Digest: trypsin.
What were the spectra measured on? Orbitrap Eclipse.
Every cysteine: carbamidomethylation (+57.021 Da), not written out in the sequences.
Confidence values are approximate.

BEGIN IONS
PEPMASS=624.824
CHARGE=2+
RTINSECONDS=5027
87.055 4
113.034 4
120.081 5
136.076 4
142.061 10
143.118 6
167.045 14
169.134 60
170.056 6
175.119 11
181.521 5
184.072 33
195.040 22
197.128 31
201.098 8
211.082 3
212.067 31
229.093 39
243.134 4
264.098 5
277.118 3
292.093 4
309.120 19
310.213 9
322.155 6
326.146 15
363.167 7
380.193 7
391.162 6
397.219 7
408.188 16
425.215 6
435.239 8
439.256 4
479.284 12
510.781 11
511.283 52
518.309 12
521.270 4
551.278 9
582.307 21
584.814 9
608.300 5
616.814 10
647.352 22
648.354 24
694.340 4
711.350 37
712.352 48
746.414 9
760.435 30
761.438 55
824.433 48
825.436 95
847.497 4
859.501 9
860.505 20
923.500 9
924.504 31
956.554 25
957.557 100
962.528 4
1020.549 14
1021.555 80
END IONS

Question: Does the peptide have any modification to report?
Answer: Yes, it is modified: oxidation on M9.

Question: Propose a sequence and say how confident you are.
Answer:
  NNPVIEFLM[+15.9949]R [0.99]

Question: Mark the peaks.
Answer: 175.119 y1; 322.155 y2; 435.239 y3; 582.307 y4; 711.350 y5; 824.433 y6; 923.500 y7; 1020.549 y8; 510.781 y8++; 229.093 b2; 326.146 b3; 425.215 b4; 518.309 y4-CH4SO; 647.352 y5-CH4SO; 760.435 y6-CH4SO; 859.501 y7-CH4SO; 956.554 y8-CH4SO; 211.082 b2-H2O; 212.067 b2-NH3; 309.120 b3-NH3; 408.188 b4-NH3; 521.270 b5-NH3; 87.055 a1; 201.098 a2; 397.219 a4; 310.213 int(PVI); 439.256 int(PVIE); 120.081 imm. F

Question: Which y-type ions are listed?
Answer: y1, y2, y3, y4, y5, y6, y7 and y8.

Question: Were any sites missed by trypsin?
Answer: Count: 0.